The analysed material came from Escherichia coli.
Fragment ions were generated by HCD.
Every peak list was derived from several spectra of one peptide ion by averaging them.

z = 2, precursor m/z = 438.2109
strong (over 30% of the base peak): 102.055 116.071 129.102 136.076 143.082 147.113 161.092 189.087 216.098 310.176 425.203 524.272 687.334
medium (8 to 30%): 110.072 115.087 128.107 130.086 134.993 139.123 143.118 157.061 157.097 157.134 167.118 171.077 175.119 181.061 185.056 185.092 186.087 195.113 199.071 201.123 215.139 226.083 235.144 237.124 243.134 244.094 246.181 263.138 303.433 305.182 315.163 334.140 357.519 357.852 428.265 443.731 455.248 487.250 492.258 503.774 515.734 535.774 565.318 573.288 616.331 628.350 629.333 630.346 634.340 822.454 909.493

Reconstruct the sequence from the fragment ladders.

The uncharged mass of the precursor at m/z 438.2109 (2+) is 874.407 Da.

The y-ion series, read from the C-terminus, with a start of 19.018 (water plus a proton):
y1 147.113: +128.095 = K
y2 310.176: +163.063 = Y
y3 425.203: +115.027 = D
y4 524.272: +99.069 = V
y5 687.334: +163.062 = Y
Whole peptide (MH+) minus the last y ion: 188.08 = perhaps G + M, or S + T (order unknown)

Result: {188.08}YVDYK, incomplete where a mass is shown.

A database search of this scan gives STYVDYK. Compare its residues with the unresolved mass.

188.08 = ST (calculated 188.080)
The peptide's calculated mass is 874.407 Da.

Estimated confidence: high
Peak labels:
ion	m/z
y1 +K	147.113
y2 +Y	310.176
y3 +D	425.203
y4 +V	524.272
y5 +Y	687.334
b2 +ST	189.087
y1-18	129.102
y1-17	130.086
b2-18	171.077
b3-18	334.140
a2	161.092
Imm-Y	136.076